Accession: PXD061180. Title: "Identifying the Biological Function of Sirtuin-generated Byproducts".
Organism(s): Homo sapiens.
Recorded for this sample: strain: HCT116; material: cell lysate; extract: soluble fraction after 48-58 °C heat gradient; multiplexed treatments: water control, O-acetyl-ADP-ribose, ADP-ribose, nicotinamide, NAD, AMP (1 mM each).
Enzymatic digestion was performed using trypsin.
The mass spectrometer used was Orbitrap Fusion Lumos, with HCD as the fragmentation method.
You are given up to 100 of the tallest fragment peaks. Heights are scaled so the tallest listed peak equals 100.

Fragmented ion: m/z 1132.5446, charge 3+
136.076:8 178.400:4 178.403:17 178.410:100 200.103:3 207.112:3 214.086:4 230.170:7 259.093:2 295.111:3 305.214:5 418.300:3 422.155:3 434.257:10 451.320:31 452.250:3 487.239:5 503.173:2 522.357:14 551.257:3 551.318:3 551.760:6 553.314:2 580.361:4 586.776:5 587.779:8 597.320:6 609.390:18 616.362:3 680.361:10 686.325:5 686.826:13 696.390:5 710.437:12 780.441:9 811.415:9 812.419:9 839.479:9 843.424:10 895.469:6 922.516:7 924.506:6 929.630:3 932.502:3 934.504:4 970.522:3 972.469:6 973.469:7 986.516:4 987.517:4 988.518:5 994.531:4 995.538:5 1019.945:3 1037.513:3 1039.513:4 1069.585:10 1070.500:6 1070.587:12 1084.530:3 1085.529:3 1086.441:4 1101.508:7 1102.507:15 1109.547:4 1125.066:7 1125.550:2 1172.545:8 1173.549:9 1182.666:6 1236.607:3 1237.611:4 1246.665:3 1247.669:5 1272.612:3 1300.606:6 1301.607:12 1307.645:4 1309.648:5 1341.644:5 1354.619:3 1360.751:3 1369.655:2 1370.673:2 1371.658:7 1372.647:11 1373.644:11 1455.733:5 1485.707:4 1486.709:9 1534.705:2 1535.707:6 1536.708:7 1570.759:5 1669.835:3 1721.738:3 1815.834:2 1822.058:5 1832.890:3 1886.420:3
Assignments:
451.320	y1+ +K[+304.2071]
522.357	y2+ +A
609.390	y3+ +S
710.437	y4+ +T
839.479	y5+ +E
986.516	y6+ +M[+15.9949]
1246.665	y8+ +LF
452.250	b1+ +[+304.2071]-M[+15.9949]
551.318	b2+ +V
680.361	b3+ +E
843.424	b4+ +Y
972.469	b5+ +E
1101.508	b6+ +E
1172.545	b7+ +A
1300.606	b8+ +Q
1534.705	b10+ +AY
922.516	y6-CH4SO+
1069.585	y7-CH4SO+
1182.666	y8-CH4SO+
1039.513	y16-H2O++
616.362	b3-CH4SO+
1037.513	b6-CH4SO+
1236.607	b8-CH4SO+
1307.645	b9-CH4SO+
1354.619	b9-NH3+
1272.612	a8+
422.155	int(EYE)
136.076	imm. Y
305.214	whole tag
973.469	b5+ iso1
987.517	y6+ iso1
988.518	y6+ iso2
1070.587	y7-CH4SO+ iso1
1173.549	b7+ iso1
1237.611	b8-CH4SO+ iso1
Match: [+304.2071]-M[+15.9949]VEYEEAQAYADDNSLLFM[+15.9949]ETSAK[+304.2071]
Confidence: 99%
Alternatives: none found
Elemental formula: C135[13C]14H229N29[15N]4O52S2 | Share of listed intensity explained: 36% | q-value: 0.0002 | Taxon: Homo sapiens | Order taken from the database: A9-Y10, A11-L16, L17-F18
Looks chimeric with: [+304.2071]-EYVDIC[+57.0215]WVDAEEK[+304.2071], 2+, precursor 1132.58. Ions: y2+ 580.361, b2+ 597.320, b3+ 696.390, y4+ 780.441, b4+ 811.415, y5+ 895.469, b5+ 924.506, y6+ 994.531, b6+ 1084.530